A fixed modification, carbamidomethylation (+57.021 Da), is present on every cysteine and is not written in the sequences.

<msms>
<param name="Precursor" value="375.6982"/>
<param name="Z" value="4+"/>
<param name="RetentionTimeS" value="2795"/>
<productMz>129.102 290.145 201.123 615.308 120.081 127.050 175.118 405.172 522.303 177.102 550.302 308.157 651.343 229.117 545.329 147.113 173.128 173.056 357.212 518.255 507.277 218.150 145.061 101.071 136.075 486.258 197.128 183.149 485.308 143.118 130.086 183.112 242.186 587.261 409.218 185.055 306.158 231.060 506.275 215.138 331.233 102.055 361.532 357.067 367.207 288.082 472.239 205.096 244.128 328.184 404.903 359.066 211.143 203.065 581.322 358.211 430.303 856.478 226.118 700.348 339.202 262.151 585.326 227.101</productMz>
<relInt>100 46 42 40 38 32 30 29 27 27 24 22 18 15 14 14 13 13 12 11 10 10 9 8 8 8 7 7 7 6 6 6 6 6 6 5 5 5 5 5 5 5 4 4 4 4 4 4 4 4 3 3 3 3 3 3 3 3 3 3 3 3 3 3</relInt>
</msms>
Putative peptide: GDDIKDLKPLN(+0.98)DR
Estimated confidence: 99%
Competing matches: none found
Mods: deamidation on N11 | Elemental formula: C63H106N18O24 | Cleavages seen: 10 of 12 | Protein match: 20 kDa chaperonin, chloroplastic (AXG93_1040s1240, A0A176VF36) | Protein positions: 154-166 | Measured neutral mass: 1498.764 Da | Order not shown by the fragments: G1-D2, L7-K8
Assignments:
290.145 → y2
615.308 → y5
175.118 → y1
405.172 → y3
550.302 → y9++
308.157 → y5++
173.056 → b2
357.212 → internal DIK
518.255 → y4
145.061 → a2
486.258 → y8++
485.308 → internal KDLK
367.207 → y9+++
288.082 → b3
472.239 → internal DDIK
404.903 → y10+++
856.478 → y7

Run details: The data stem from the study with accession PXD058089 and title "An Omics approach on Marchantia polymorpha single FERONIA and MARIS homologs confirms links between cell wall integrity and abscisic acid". Source organism: Marchantia polymorpha. Conditions of this sample: run type: fraction series; material: thallus with rhizoids; pooled conditions: Tak-1, Tak-2, Mpfer-1, Mpmri-1; extract: strong cation exchange fractionation; fraction: SCX fraction 7. The proteins underwent trypsin digestion. Which instrument and fragmentation? Q Exactive Plus and HCD.